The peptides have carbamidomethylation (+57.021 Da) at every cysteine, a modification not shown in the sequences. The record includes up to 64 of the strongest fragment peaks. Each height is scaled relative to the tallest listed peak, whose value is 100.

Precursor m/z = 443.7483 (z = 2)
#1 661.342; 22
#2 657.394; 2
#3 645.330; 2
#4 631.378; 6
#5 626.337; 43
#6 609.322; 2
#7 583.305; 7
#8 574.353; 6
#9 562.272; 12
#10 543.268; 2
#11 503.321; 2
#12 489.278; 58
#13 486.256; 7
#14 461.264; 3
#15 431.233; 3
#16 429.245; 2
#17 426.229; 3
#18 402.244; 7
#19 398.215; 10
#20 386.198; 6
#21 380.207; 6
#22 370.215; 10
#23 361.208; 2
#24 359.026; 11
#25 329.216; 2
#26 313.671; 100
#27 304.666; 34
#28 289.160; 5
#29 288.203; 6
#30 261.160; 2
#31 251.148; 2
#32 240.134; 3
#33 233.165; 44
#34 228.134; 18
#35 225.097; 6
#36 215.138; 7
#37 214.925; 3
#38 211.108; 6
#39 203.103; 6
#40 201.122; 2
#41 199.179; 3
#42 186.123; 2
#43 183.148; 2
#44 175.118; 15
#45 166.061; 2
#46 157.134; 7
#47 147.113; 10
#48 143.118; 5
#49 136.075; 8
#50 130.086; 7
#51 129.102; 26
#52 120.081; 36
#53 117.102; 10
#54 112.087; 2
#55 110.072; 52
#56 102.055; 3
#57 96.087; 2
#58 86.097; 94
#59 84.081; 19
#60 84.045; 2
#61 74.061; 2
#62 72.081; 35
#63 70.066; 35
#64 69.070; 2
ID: FIHSINR [99%]
Error: -0.0 ppm | Bond coverage: 6 of 6 | From protein: Uncharacterized protein (100119862, A0A7M7GAV4) | Residues: 278-284 | Precursor neutral mass: 885.482 Da | Order not shown by the fragments: none
Annotated peaks:
313.671  y5(2+)
86.097  imm. L/I
489.278  y4
110.072  imm. H
233.165  a2
626.337  y5
120.081  imm. F
304.666  y5-18(2+)
228.134  int(IN)
175.118  y1
398.215  b3
370.215  y6(2+)
402.244  y3
380.207  b3-18
225.097  int(HS)
289.160  y2
251.148  int(IH)
201.122  int(SI)
261.160  b2
361.208  y6-18(2+)
112.087  imm. R-17

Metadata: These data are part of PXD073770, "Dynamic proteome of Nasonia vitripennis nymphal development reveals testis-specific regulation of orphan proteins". The material is from Nasonia vitripennis. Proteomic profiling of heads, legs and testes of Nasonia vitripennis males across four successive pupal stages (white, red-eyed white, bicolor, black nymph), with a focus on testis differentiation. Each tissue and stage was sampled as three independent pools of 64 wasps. The peptides result from digestion with trypsin. The measurements were made on Q Exactive HF.